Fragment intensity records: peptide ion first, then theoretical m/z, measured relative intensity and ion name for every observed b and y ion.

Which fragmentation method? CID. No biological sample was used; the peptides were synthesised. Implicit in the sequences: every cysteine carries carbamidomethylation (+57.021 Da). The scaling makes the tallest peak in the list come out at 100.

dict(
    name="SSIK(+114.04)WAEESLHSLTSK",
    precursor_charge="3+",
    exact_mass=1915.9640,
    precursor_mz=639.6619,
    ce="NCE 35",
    productMz=np.array([234.145,288.155,335.193,336.687,393.229,436.745,448.277,458.730,501.267,530.293,535.309,565.788,566.767,601.307,623.309,672.367,691.839,694.346,716.373,735.355,785.452,787.410,791.897,815.415,842.420,871.957,872.484,885.936,915.473,916.452,1001.526,1045.495,1130.569,1132.527,1201.606,1245.611]),
    intensity=np.array([1,2,3,6,5,7,2,1,12,15,14,10,10,94,27,19,4,100,13,3,6,5,2,79,3,15,23,3,2,4,3,2,3,2,2,1]),
    ion=["y2","b3","y3","y6^2","y7^2","y8^2","y4","b7^2","y9^2","b4","y5","y10^2","b9^2","y11^2","b10^2","y6","b11^2","y12^2","b5","b12^2","y7","b6","b13^2","y13^2","b14^2","y14^2","y8","b15^2","y15^2","b7","y9","b8","y10","b9","y11","b10"]
)

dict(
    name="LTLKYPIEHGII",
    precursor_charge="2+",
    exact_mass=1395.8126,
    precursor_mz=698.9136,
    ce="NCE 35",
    productMz=np.array([302.207,439.266,456.318,471.258,535.306,548.313,568.309,576.824,591.848,619.381,633.366,642.372,681.393,716.434,778.446,829.518,941.509,958.561,1069.604,1095.620,1152.641,1182.688]),
    intensity=np.array([7,10,8,4,5,19,18,69,19,62,100,13,23,2,30,5,35,11,7,4,1,4]),
    ion=["y3","y4","b4","y8^2","y9^2","b9^2","y5","b10^2","y10^2","b5","b11^2","y11^2","y6","b6","y7","b7","y8","b8","y9","b9","b10","y10"]
)

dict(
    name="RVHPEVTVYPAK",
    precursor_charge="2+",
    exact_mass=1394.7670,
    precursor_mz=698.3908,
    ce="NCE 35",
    productMz=np.array([218.150,256.177,315.203,359.703,393.236,410.227,453.750,459.761,478.266,490.288,502.277,541.293,570.806,577.334,589.819,619.331,620.340,625.338,678.382,718.399,777.451,819.447,906.493,918.516,1003.546,1081.579,1140.605,1239.673,1249.669]),
    intensity=np.array([3,1,51,2,10,12,2,16,27,1,3,9,5,3,4,10,4,7,11,8,6,6,1,38,13,100,3,1,9]),
    ion=["y2","b2","y3","b6^2","b3","b7^2","y8^2","b8^2","y4","b4","y9^2","b9^2","y10^2","y5","b10^2","b5","y11^2","b11^2","y6","b6","y7","b7","y8","b8","y9","b9","y10","y11","b11"]
)

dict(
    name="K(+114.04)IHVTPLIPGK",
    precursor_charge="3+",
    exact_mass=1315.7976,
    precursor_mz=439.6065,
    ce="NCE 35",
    productMz=np.array([147.113,204.134,247.148,296.682,301.187,312.708,347.206,356.229,363.231,395.732,412.766,414.271,452.274,481.295,493.288,508.816,527.355,537.837,557.343,585.853,592.357,624.408,693.404,725.456,824.524,903.541]),
    intensity=np.array([1,2,2,5,27,87,100,3,18,8,2,24,8,8,10,11,5,2,2,2,11,59,25,6,1,4]),
    ion=["y1","y2","b3^2","b4^2","y3","y6^2","b5^2","b2","y7^2","b6^2","y8^2","y4","b7^2","y9^2","b3","b8^2","y5","y10^2","b9^2","b10^2","b4","y6","b5","y7","y8","b7"]
)

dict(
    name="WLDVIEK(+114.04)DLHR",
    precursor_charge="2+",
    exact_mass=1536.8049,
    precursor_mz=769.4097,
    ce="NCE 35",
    productMz=np.array([300.171,312.178,415.198,425.262,456.238,499.769,512.780,514.266,540.289,557.282,562.315,613.824,619.828,627.350,676.370,682.354,756.393,782.427,911.469,998.531,1024.553,1113.557,1123.622,1226.642,1238.649,1351.733,1363.700]),
    intensity=np.array([13,17,33,26,4,1,12,24,32,1,28,2,94,19,18,2,13,41,97,14,100,11,20,12,37,3,22]),
    ion=["b2","y2","b3","y3","y6^2","b7^2","y7^2","b4","y4","b8^2","y8^2","b9^2","y9^2","b5","y10^2","b10^2","b6","y5","y6","b7","y7","b8","y8","b9","y9","y10","b10"]
)

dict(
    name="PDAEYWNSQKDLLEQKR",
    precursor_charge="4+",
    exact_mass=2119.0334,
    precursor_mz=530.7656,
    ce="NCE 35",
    productMz=np.array([175.119,187.443,213.087,216.140,280.661,284.124,301.175,303.214,337.203,393.745,413.167,415.570,431.272,451.259,453.584,515.306,560.315,569.965,576.230,579.336,610.273,612.979,622.852,636.659,649.315,667.786,673.399,675.001,679.873,724.328,762.309,772.913,780.870,786.483,845.391,854.444,876.352,901.510,909.421,918.966]),
    intensity=np.array([3,3,8,4,1,6,2,2,5,29,9,3,10,6,5,15,20,30,13,5,6,14,32,100,1,42,7,87,40,5,5,21,1,2,5,20,2,3,1,6]),
    ion=["y1","y4^3","b2","y3^2","y4^2","b3","y7^3","y2","y5^2","y6^2","b4","y10^3","y3","y7^2","y11^3","y8^2","y4","y13^3","b5","y9^2","b10^2","y14^3","y10^2","y15^3","b16^3","b11^2","y5","y16^3","y11^2","b12^2","b6","y12^2","b13^2","y6","b14^2","y13^2","b7","y7","b15^2","y14^2"]
)

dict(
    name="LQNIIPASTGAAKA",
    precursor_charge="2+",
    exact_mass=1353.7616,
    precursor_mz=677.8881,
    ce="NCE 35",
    productMz=np.array([242.150,356.193,469.277,518.293,582.361,605.325,621.346,633.364,750.451,773.415,837.483,886.499,999.583,1066.589,1113.626,1137.626]),
    intensity=np.array([7,9,19,2,32,3,3,8,1,100,1,43,6,1,22,3]),
    ion=["b2","b3","b4","y6","b5","y7","y13^2","b13^2","b7","y9","b8","y10","y11","b11","y12","b12"]
)